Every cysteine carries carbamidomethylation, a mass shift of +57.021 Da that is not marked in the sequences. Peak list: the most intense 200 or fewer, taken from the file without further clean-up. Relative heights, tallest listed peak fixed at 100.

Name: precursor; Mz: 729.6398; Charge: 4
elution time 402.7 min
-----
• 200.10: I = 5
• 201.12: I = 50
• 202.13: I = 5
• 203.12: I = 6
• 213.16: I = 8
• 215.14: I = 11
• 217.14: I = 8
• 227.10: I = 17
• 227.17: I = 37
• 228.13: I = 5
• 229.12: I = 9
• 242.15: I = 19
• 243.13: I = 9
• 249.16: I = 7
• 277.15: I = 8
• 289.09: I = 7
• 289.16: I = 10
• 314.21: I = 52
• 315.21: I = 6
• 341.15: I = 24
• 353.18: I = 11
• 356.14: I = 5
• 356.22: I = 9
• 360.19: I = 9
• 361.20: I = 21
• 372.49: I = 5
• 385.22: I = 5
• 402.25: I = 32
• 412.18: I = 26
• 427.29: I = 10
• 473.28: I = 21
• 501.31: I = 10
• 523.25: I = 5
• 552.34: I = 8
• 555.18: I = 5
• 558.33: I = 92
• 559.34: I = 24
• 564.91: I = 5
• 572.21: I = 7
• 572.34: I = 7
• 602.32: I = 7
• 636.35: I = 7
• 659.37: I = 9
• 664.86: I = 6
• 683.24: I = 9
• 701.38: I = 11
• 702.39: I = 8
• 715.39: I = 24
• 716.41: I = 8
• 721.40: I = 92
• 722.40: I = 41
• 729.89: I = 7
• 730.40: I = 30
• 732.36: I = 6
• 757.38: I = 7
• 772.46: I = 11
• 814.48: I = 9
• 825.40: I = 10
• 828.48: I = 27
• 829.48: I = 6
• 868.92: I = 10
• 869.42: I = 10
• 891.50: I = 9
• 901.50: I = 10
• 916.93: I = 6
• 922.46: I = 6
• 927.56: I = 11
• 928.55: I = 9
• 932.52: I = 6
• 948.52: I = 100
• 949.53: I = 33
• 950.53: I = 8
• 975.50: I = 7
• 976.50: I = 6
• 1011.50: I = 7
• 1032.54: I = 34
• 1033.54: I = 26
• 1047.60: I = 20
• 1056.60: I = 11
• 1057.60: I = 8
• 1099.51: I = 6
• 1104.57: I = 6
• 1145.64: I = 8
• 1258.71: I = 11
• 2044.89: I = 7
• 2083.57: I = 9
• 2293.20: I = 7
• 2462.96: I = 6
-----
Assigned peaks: 289.16 (y2) | 402.25 (y3) | 501.31 (y4) | 558.33 (y5) | 721.40 (y6) | 361.20 (y6++) | 891.50 (y8) | 948.52 (y9) | 1047.60 (y10) | 227.17 (b2) | 356.22 (b3) | 552.34 (b5) | 715.39 (b6) | 828.48 (b7) | 927.56 (b8) | 1056.60 (b9) | 385.22 (y3-NH3) | 201.12 (internal VE-CO) | 213.16 (internal LV) | 215.14 (internal LE-CO) | 227.10 (internal EP) | 228.13 (internal LN) | 229.12 (internal VE) | 242.15 (internal IQ) | 243.13 (internal LE) | 249.16 (internal YL-CO) | 277.15 (internal YL) | 289.09 (internal QC) | 341.15 (internal PEN) | 360.19 (internal PVY) | 412.18 (internal PENA) | 473.28 (internal PVYL) | 701.38 (internal PVYLVE) | 202.13 (internal VE-CO isotope) | 559.34 (y5 isotope) | 702.39 (internal PVYLVE isotope) | 722.40 (y6 isotope) | 829.48 (b7 isotope) | 949.53 (y9 isotope) | 950.53 (y9 2nd isotope) | 1057.60 (b9 isotope)
Ranked matches: {"ILEPVYLVEIQCPENAVGGIYGVLNR": 0.99}
Modified residues: only the fixed ones
Chemical formula: C132H211N33O39S
Monoisotopic mass: 2914.5263 Da
Mass error: +1.3 ppm
Share of listed intensity explained: 66%
Backbone bonds with an ion: 15 of 25
From protein: Tr-type G domain-containing protein (TRIADDRAFT_37398, B3RSP1)
Position in protein: 710-735
Residues the ladder does not order: P4-V5, I10-A16, G19-I20, N25-R26

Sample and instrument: The sample was obtained from Trichoplax sp. H2. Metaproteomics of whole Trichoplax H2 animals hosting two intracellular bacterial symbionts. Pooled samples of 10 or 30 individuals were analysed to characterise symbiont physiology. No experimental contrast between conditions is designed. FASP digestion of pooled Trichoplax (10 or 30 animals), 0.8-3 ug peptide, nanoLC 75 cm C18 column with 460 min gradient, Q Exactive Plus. The sample: material: whole animals. For digestion, trypsin was used. Fragmentation by HCD.